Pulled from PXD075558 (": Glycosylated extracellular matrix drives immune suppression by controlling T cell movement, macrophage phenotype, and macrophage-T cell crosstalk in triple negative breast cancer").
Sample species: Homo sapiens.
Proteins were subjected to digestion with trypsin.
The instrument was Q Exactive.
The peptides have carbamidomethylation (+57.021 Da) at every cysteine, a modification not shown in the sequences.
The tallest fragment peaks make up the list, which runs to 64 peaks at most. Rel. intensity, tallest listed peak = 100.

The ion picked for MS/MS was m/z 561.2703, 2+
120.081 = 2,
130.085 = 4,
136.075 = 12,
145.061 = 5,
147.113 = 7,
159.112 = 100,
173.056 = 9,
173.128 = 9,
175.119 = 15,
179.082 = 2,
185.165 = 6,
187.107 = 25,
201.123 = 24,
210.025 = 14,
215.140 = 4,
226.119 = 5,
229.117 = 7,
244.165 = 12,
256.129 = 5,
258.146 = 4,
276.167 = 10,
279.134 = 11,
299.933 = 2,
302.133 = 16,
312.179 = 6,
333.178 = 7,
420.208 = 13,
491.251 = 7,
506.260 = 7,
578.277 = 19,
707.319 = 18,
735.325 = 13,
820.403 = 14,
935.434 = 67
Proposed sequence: SVDLESASGEK
Est. probability: 0.99
Mods: none; Formula: C45H76N12O21; Error: +1.1 ppm; Share of listed intensity explained: 70%; Backbone bonds with an ion: 8 of 10; From protein: Tenascin (TNC, P24821); Protein positions: 65-75; Taxon: Homo sapiens; Measured neutral mass: 1120.526 Da; Specificity: one end was not made by the enzyme; Residues whose order the peaks leave open: S1-V2, G9-E10
Peak identities: 130.085 y1-NH3; 145.061 internal SG; 147.113 y1; 159.112 a2; 187.107 b2; 201.123 internal DL-CO; 229.117 internal DL; 258.146 y2-H2O; 302.133 b3; 333.178 y3; 420.208 y4; 491.251 y5; 578.277 y6; 707.319 y7; 820.403 y8; 935.434 y9